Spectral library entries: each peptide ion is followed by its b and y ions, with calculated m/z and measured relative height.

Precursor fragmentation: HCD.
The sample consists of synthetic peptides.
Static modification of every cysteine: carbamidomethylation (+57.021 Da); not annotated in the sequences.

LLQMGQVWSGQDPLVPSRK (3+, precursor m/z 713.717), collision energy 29
moz 147.11 | intensity 13 | id y1+; moz 227.18 | intensity 44 | id b2+; moz 355.23 | intensity 37 | id b3+; moz 398.76 | intensity 16 | id y7++; moz 486.27 | intensity 7 | id b4+; moz 487.30 | intensity 100 | id y4+; moz 586.37 | intensity 9 | id y5+; moz 592.33 | intensity 13 | id y11++; moz 671.35 | intensity 10 | id b6+; moz 685.36 | intensity 21 | id y12++
moz 734.90 | intensity 16 | id y13++; moz 770.42 | intensity 13 | id b7+; moz 796.50 | intensity 44 | id y7+; moz 827.44 | intensity 48 | id y15++; moz 892.96 | intensity 42 | id y16++; moz 956.99 | intensity 44 | id y17++; moz 1013.53 | intensity 13 | id y18++

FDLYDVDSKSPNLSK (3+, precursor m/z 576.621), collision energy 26
moz 147.11 | intensity 3 | id y1+; moz 234.14 | intensity 6 | id y2+; moz 263.10 | intensity 43 | id b2+; moz 279.67 | intensity 1 | id y5++; moz 323.18 | intensity 1 | id y6++; moz 347.23 | intensity 1 | id y3+; moz 376.19 | intensity 9 | id b3+; moz 387.23 | intensity 1 | id y7++; moz 430.75 | intensity 13 | id y8++; moz 461.27 | intensity 1 | id y4+
moz 488.26 | intensity 4 | id y9++; moz 537.79 | intensity 14 | id y10++; moz 539.25 | intensity 1 | id b4+; moz 558.32 | intensity 7 | id y5+; moz 595.31 | intensity 31 | id y11++; moz 645.36 | intensity 12 | id y6+; moz 654.28 | intensity 2 | id b5+; moz 676.84 | intensity 71 | id y12++; moz 691.32 | intensity 1 | id b12++; moz 733.38 | intensity 100 | id y13++
moz 753.35 | intensity 1 | id b6+; moz 773.45 | intensity 2 | id y7+; moz 790.89 | intensity 60 | id y14++; moz 860.48 | intensity 5 | id y8+; moz 868.37 | intensity 1 | id b7+; moz 975.51 | intensity 7 | id y9+; moz 1074.58 | intensity 2 | id y10+; moz 1189.61 | intensity 3 | id y11+; moz 1352.67 | intensity 1 | id y12+

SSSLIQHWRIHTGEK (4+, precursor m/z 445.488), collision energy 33
moz 147.11 | intensity 30 | id y1+; moz 175.07 | intensity 41 | id b2+; moz 262.10 | intensity 2 | id b3+; moz 276.16 | intensity 4 | id y2+; moz 333.18 | intensity 20 | id y3+; moz 375.19 | intensity 1 | id b4+; moz 388.54 | intensity 4 | id y9+++; moz 420.74 | intensity 8 | id y7++; moz 431.23 | intensity 2 | id y10+++; moz 434.22 | intensity 28 | id y4+
moz 449.24 | intensity 4 | id b11+++; moz 468.92 | intensity 21 | id y11+++; moz 506.62 | intensity 17 | id y12+++; moz 513.78 | intensity 34 | id y8++; moz 535.63 | intensity 16 | id y13+++; moz 548.29 | intensity 1 | id b9++; moz 564.64 | intensity 5 | id y14+++; moz 571.28 | intensity 10 | id y5+; moz 582.31 | intensity 78 | id y9++; moz 616.33 | intensity 4 | id b6+
moz 646.34 | intensity 63 | id y10++; moz 684.37 | intensity 6 | id y6+; moz 702.88 | intensity 100 | id y11++; moz 759.42 | intensity 21 | id y12++; moz 802.94 | intensity 5 | id y13++; moz 840.47 | intensity 6 | id y7+; moz 1026.55 | intensity 13 | id y8+; moz 1163.61 | intensity 8 | id y9+

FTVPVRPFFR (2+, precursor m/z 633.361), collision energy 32
moz 175.12 | intensity 100 | id y1+; moz 249.12 | intensity 73 | id b2+; moz 322.19 | intensity 5 | id y2+; moz 459.77 | intensity 77 | id y7++; moz 509.30 | intensity 21 | id y8++; moz 559.83 | intensity 16 | id y9++; moz 566.31 | intensity 47 | id y4+; moz 700.41 | intensity 15 | id b6+; moz 918.53 | intensity 39 | id y7+; moz 944.54 | intensity 5 | id b8+
moz 1091.60 | intensity 40 | id b9+

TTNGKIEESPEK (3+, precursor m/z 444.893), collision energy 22
moz 147.11 | intensity 2 | id y1+; moz 203.10 | intensity 18 | id b2+; moz 230.62 | intensity 1 | id y4++; moz 308.18 | intensity 1 | id b6++; moz 373.21 | intensity 2 | id y3+; moz 416.21 | intensity 1 | id y7++; moz 460.24 | intensity 3 | id y4+; moz 508.77 | intensity 9 | id y9++; moz 565.79 | intensity 100 | id y10++; moz 589.28 | intensity 3 | id y5+
moz 616.31 | intensity 28 | id y11++; moz 718.33 | intensity 4 | id y6+; moz 831.41 | intensity 4 | id y7+

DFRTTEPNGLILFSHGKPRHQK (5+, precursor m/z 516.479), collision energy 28
moz 147.11 | intensity 19 | id y1+; moz 263.10 | intensity 5 | id b2+; moz 329.86 | intensity 4 | id y8+++; moz 375.67 | intensity 10 | id b6++; moz 407.89 | intensity 10 | id y10+++; moz 424.20 | intensity 5 | id b7++; moz 445.59 | intensity 20 | id y11+++; moz 483.28 | intensity 43 | id y12+++; moz 494.28 | intensity 16 | id y8++; moz 520.25 | intensity 6 | id b4+
moz 520.98 | intensity 7 | id y13+++; moz 537.80 | intensity 30 | id y9++; moz 539.98 | intensity 37 | id y14+++; moz 568.33 | intensity 17 | id y4+; moz 578.00 | intensity 17 | id y15+++; moz 610.35 | intensity 93 | id y16+++; moz 611.33 | intensity 74 | id y10++; moz 621.30 | intensity 28 | id b5+; moz 665.38 | intensity 10 | id y5+; moz 667.88 | intensity 75 | id y11++
moz 724.42 | intensity 54 | id y12++; moz 750.34 | intensity 100 | id b6+; moz 809.47 | intensity 14 | id y14++; moz 866.49 | intensity 10 | id y15++

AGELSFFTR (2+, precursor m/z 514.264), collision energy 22
moz 129.07 | intensity 16 | id b2+; moz 175.12 | intensity 4 | id y1+; moz 258.11 | intensity 58 | id b3+; moz 276.17 | intensity 10 | id y2+; moz 285.66 | intensity 1 | id y4++; moz 329.17 | intensity 2 | id y5++; moz 371.19 | intensity 27 | id b4+; moz 385.71 | intensity 4 | id y6++; moz 423.24 | intensity 24 | id y3+; moz 450.23 | intensity 9 | id y7++
moz 458.22 | intensity 11 | id b5+; moz 478.75 | intensity 6 | id y8++; moz 570.30 | intensity 39 | id y4+; moz 605.29 | intensity 3 | id b6+; moz 657.34 | intensity 100 | id y5+; moz 770.42 | intensity 42 | id y6+; moz 853.41 | intensity 1 | id b8+; moz 899.46 | intensity 6 | id y7+; moz 956.48 | intensity 5 | id y8+

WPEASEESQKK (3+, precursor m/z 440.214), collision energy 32
moz 147.11 | intensity 24 | id y1+; moz 245.65 | intensity 8 | id y4++; moz 275.21 | intensity 24 | id y2+; moz 284.14 | intensity 3 | id b2+; moz 310.17 | intensity 3 | id y5++; moz 403.27 | intensity 6 | id y3+; moz 413.18 | intensity 4 | id b3+; moz 418.21 | intensity 19 | id y7++; moz 453.73 | intensity 20 | id y8++; moz 484.22 | intensity 3 | id b4+
moz 490.30 | intensity 45 | id y4+; moz 518.25 | intensity 7 | id y9++; moz 566.78 | intensity 100 | id y10++; moz 571.25 | intensity 3 | id b5+; moz 619.34 | intensity 33 | id y5+; moz 700.29 | intensity 3 | id b6+; moz 748.38 | intensity 20 | id y6+; moz 835.42 | intensity 36 | id y7+; moz 906.45 | intensity 65 | id y8+; moz 1035.50 | intensity 31 | id y9+

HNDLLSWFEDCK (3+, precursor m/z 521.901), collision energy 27
moz 147.11 | intensity 6 | id y1+; moz 307.14 | intensity 33 | id y2+; moz 349.64 | intensity 17 | id y5++; moz 367.14 | intensity 14 | id b3+; moz 422.17 | intensity 21 | id y3+; moz 442.68 | intensity 9 | id y6++; moz 480.22 | intensity 55 | id b4+; moz 551.21 | intensity 46 | id y4+; moz 593.30 | intensity 54 | id b5+; moz 680.34 | intensity 39 | id b6+
moz 698.28 | intensity 100 | id y5+; moz 866.42 | intensity 20 | id b7+; moz 884.36 | intensity 22 | id y6+; moz 971.39 | intensity 23 | id y7+

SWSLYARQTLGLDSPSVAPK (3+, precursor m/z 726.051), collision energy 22
moz 147.11 | intensity 20 | id y1+; moz 244.17 | intensity 31 | id y2+; moz 274.12 | intensity 64 | id b2+; moz 315.20 | intensity 16 | id y3+; moz 361.15 | intensity 9 | id b3+; moz 547.27 | intensity 17 | id b9++; moz 598.36 | intensity 39 | id y6+; moz 603.82 | intensity 26 | id b10++; moz 632.33 | intensity 30 | id b11++; moz 685.39 | intensity 30 | id y7+
moz 734.91 | intensity 13 | id y14++; moz 746.38 | intensity 15 | id b13++; moz 770.43 | intensity 40 | id y15++; moz 789.90 | intensity 22 | id b14++; moz 800.41 | intensity 89 | id y8+; moz 851.96 | intensity 53 | id y16++; moz 864.44 | intensity 16 | id b7+; moz 908.50 | intensity 25 | id y17++; moz 913.50 | intensity 22 | id y9+; moz 952.02 | intensity 100 | id y18++
moz 970.52 | intensity 91 | id y10+; moz 1015.52 | intensity 18 | id b19++